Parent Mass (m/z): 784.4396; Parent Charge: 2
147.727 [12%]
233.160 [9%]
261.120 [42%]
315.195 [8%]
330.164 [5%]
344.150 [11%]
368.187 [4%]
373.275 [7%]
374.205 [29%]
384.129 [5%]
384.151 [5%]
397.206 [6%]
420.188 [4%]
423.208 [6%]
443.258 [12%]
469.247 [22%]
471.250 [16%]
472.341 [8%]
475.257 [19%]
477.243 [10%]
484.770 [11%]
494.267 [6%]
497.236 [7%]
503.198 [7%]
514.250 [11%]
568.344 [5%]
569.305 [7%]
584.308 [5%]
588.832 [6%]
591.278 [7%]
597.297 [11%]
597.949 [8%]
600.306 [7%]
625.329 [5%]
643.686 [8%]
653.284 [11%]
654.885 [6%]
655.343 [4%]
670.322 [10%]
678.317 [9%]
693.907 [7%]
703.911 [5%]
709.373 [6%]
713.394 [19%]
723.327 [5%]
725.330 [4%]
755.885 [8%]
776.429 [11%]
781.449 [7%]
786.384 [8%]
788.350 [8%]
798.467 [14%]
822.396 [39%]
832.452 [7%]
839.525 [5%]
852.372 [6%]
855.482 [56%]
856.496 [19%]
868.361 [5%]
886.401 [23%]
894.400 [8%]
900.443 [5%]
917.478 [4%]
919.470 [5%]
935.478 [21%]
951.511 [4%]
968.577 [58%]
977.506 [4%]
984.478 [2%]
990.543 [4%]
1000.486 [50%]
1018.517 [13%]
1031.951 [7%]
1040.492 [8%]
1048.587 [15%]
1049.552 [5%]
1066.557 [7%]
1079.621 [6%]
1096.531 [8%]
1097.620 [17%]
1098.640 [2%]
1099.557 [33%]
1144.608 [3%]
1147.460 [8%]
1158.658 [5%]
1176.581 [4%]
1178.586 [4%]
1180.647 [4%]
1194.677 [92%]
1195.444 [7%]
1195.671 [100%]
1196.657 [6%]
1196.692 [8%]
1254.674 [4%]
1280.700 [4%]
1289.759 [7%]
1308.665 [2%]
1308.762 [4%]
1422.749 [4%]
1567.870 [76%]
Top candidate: YPIPELGPNDVLLK
Confidence: 0.99
PTMs: none
Molecular formula: C74H118N16O21
Intensity explained: 47%
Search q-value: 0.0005
Protein: Sorbitol dehydrogenase (Sord, Q64442)
Position in protein: 25-38
Species: Mus musculus
Measured neutral mass: 1566.865 Da
Order not fixed by the main ion series: Y1-P2, P8-D10, L13-K14
What each peak is:
b2	261.120
y3	373.275
b3	374.205
int. GPND	384.151
int. PELG	397.206
b4	471.250
y4	472.341
y11-H2O++	588.832
b5	600.306
y13-H2O++	693.907
b6	713.394
y7-NH3	781.449
y7	798.467
y8	855.482
y9	968.577
y10-H2O	1079.621
b10	1096.531
y10	1097.620
b11-NH3	1178.586
y11	1194.677
y11 isotope	1195.671
y12-H2O	1289.759
b12	1308.665
precursor	1567.870

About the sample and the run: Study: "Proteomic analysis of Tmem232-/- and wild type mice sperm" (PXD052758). The sample originates from Mus musculus. Sample conditions: material: sperm from caudal epididymis; time: 8 weeks old; multiplexed genotypes: Tmem232 knockout and wild type. Protease for the digest: trypsin. Spectrometer: timsTOF Pro. Peaks come from MaxQuant's processed lists, in which most multiply charged fragments are given as 1+.